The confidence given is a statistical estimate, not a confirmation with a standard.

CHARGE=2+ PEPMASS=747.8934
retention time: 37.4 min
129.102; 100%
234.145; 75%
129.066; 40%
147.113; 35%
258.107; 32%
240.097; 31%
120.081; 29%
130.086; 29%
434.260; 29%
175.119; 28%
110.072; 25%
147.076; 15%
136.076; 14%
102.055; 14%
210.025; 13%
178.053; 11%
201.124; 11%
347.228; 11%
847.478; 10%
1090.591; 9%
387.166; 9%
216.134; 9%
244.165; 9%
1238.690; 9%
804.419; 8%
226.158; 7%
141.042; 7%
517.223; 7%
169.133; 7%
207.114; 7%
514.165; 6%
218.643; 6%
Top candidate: EQFDKTQAISISK
ID confidence: 0.99
Alternative assignments: none
Calculated mass: 1493.7726 Da | Error: -0.2 ppm | Explained intensity: 66% | Cleavages seen: 7 of 12 | Source protein: Huntingtin-interacting protein 1-related protein (HIP1R, O75146) | Order taken from the database: E1-Q2, D4-K5, T6-I9
Matched peaks: {"102.055": "a1", "120.081": "immonium F", "129.102": "y1-18", "130.086": "y1-17", "147.113": "y1", "201.124": "IS internal", "216.134": "y2-18", "234.145": "y2", "240.097": "b2-18", "258.107": "b2", "347.228": "y3", "387.166": "b3-18", "434.260": "y4", "847.478": "y8", "1090.591": "y10"}

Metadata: The sample is from Homo sapiens. The sample: material: colon tissue; method: LC-MS/MS, Q Exactive HF. enzyme=trypsin. Fragmented using HCD.